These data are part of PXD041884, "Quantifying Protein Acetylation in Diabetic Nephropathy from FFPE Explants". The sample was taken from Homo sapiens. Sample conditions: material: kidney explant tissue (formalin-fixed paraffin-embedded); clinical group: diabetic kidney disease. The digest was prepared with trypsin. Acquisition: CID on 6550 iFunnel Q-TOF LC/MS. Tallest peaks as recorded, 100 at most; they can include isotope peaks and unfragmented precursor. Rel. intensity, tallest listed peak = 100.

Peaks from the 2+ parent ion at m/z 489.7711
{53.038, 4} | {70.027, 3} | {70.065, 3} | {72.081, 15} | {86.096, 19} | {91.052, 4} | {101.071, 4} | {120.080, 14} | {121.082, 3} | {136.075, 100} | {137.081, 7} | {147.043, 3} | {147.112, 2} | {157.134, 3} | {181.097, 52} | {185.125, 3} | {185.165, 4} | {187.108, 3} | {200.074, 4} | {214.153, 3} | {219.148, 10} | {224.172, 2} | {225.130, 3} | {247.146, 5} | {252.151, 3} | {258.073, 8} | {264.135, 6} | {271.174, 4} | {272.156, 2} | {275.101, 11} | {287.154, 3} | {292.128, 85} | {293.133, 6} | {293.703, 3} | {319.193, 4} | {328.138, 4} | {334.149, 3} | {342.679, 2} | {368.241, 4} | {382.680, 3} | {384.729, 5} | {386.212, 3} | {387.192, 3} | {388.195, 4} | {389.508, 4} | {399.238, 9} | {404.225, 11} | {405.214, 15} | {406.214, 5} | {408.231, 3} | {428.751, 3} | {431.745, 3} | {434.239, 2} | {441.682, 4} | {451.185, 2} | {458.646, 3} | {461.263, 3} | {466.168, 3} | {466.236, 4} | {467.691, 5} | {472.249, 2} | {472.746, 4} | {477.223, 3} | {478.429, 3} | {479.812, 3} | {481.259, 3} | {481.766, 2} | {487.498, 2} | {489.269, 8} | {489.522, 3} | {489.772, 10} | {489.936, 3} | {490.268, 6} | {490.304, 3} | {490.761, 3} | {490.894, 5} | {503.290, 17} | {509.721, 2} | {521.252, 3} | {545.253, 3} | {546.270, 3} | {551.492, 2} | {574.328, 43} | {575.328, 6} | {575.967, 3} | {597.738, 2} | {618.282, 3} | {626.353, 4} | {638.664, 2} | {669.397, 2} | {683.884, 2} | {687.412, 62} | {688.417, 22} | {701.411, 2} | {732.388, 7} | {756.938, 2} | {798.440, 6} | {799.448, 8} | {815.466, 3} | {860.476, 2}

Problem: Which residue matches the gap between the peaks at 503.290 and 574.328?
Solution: Delta = 71.038; match: alanine (A) (residue mass 71.037).

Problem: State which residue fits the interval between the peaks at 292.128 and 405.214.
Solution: Observed 113.086, residue mass 113.084, matched to leucine or isoleucine (L/I).

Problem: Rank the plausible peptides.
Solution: YQLAVTQR [0.98]

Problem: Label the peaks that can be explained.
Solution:
- 72.081: imm V
- 86.096: imm L/I
- 101.071: imm Q
- 136.075: imm Y
- 252.151: y4++
- 264.135: a2
- 275.101: b2-NH3
- 292.128: b2
- 293.133: b2 isotope
- 386.212: y3-H2O
- 387.192: y3-NH3
- 399.238: y7-H2O++
- 404.225: y3
- 405.214: b3
- 406.214: b3 isotope
- 481.259: prec-NH3++
- 489.772: prec++
- 503.290: y4
- 574.328: y5
- 575.328: y5 isotope
- 669.397: y6-H2O
- 687.412: y6
- 688.417: y6 isotope
- 798.440: y7-NH3
- 815.466: y7

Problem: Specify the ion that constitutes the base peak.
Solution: The peak at m/z 136.075 belongs to imm Y, i.e. the immonium ion of tyrosine.

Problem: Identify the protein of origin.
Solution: Amine oxidase [copper-containing] 3 (AOC3, Q16853), residues 630 to 637.

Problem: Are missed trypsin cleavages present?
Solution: There are none.

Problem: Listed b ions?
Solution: b2 and b3.